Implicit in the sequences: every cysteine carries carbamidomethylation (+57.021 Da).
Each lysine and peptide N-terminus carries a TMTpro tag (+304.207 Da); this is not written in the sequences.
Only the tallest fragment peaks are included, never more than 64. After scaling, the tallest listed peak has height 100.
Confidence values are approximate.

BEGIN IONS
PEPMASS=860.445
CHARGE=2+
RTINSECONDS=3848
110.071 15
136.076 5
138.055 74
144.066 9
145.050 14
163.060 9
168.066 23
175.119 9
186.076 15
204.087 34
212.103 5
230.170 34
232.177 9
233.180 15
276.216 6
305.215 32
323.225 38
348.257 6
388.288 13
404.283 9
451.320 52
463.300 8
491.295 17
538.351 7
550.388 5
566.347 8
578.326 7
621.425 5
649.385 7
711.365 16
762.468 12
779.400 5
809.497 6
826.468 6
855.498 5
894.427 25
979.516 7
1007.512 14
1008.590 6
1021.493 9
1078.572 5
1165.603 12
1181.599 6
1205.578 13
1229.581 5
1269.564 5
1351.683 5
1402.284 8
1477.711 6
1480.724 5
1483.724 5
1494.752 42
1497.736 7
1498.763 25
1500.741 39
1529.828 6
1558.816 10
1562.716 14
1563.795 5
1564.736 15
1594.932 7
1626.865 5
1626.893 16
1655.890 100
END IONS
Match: WSSNDLM[Oxidation]DK (0.99)
Formula: C62[13C]14H120N14[15N]4O24S
Matched intensity: 24%
Taxon: Rattus norvegicus
Residues the ladder does not order: S3-N4
Fragment assignments: 451.320 [y1], 566.347 [y2], 826.468 [y4], 491.295 [b1], 578.326 [b2], 779.400 [b4], 894.427 [b5], 1007.512 [b6], 1269.564 [b8], 649.385 [y3-CH4SO], 762.468 [y4-CH4SO], 1078.572 [y7-CH4SO], 1165.603 [y8-CH4SO], 1205.578 [b8-CH4SO], 463.300 [a1], 979.516 [a6], 305.215 [tag ion]

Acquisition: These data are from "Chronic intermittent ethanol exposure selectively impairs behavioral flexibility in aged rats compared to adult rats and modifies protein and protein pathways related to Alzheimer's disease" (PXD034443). Taxon: Rattus norvegicus. For digestion, trypsin was used. Measured on Q Exactive HF.